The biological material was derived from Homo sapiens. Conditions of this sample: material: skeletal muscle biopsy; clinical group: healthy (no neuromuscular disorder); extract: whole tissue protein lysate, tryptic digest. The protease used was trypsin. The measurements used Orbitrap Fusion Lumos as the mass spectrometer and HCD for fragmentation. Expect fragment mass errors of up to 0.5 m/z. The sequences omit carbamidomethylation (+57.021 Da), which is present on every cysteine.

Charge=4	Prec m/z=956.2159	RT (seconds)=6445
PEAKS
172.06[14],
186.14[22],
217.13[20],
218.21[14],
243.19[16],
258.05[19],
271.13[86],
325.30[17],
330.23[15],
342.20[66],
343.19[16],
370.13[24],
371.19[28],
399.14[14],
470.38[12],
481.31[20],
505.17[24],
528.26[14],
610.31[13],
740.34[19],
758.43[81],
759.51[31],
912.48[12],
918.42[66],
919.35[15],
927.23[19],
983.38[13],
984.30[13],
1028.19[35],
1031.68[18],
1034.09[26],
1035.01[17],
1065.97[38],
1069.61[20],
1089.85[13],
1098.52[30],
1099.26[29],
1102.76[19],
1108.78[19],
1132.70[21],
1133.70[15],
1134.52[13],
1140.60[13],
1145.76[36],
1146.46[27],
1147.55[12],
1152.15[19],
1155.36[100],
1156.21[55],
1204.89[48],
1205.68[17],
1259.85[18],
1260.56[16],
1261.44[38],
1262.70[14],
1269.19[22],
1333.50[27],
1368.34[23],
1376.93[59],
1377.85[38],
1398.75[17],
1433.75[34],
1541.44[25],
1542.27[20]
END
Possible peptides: {"VGNVQELSELSEQVLETLHDAMHETLCPGVTDAAK with an M+1 precursor": "85%"}
Modifications: only the fixed ones; Elemental formula: C161H262N44O59S2; From protein: Collagen alpha-3(VI) chain (COL6A3, P12111); Residues: 1799-1833; Organism: Homo sapiens; Measured neutral mass: 3820.834 Da (M+1 peak)
Ion assignments: 505.17 = y5 | 758.43 = y8 +PGV | 918.42 = y9 +C | 1031.68 = y10 +L | 1132.70 = y11 +T | 1261.44 = y12 +E | 1398.75 = y13 +H | 927.23 = y17(2+) | 983.38 = y18(2+) +L | 1034.09 = y19(2+) +T | 1098.52 = y20(2+) +E | 1155.36 = y21(2+) +L | 1204.89 = y22(2+) +V | 1333.50 = y24(2+) +EQ | 1376.93 = y25(2+) +S | 1541.44 = y28(2+) +SEL | 1028.19 = y28(3+) | 1108.78 = y30(3+) +EL | 370.13 = b4 | 740.34 = b7 +QEL | 1069.61 = b10 +SEL | 610.31 = b6-NH3 | 243.19 = a3 | 271.13 = b3 or y3-H2O | 759.51 = y8 13C | 919.35 = y9 13C | 1133.70 = y11 13C